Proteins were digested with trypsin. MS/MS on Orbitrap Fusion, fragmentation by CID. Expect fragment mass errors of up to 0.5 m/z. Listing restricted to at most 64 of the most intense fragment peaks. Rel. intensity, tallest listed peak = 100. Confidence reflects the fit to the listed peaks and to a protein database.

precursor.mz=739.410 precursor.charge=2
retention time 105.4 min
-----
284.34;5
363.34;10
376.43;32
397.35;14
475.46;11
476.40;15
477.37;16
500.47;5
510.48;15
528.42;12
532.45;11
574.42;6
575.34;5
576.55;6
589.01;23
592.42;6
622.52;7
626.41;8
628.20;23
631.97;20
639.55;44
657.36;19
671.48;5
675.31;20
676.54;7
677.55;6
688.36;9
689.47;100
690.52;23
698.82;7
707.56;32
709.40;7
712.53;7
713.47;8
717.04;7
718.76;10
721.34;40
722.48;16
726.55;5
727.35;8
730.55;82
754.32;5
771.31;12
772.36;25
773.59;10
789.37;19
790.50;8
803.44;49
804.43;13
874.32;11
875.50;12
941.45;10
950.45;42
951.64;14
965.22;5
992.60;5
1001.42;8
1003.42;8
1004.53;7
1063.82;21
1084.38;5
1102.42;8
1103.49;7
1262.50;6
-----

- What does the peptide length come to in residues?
  11 residues long.

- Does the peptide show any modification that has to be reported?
  Reportable modification: yes; oxidation on M6 and a TMT 6/10/11-plex tag on K11.

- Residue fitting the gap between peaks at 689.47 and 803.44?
  A residue mass of 114.04, that of asparagine (N), matches the observed gap of 113.97.

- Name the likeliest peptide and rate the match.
  SLTLLM(ox)NPDTK(tmt) (confidence 0.99)

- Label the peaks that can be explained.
  376.43	y1
477.37	y2
592.42	y3
689.47	y4
803.44	y5
950.45	y6
1063.82	y7
532.45	y7^2+
589.01	y8^2+
639.55	y9^2+
528.42	b5
675.31	b6
789.37	b7
1001.42	b9
1102.42	b10
574.42	y3-H2O
671.48	y4-H2O
284.34	b3-H2O
397.35	b4-H2O
510.48	b5-H2O
657.36	b6-H2O
771.31	b7-H2O
772.36	b7-NH3
500.47	a5
730.55	parent-H2O^2+
690.52	y4 isotope
790.50	b7 isotope
804.43	y5 isotope
951.64	y6 isotope
1103.49	b10 isotope

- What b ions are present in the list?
  b5, b6, b7, b9 and b10.

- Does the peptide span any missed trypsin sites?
  It has none.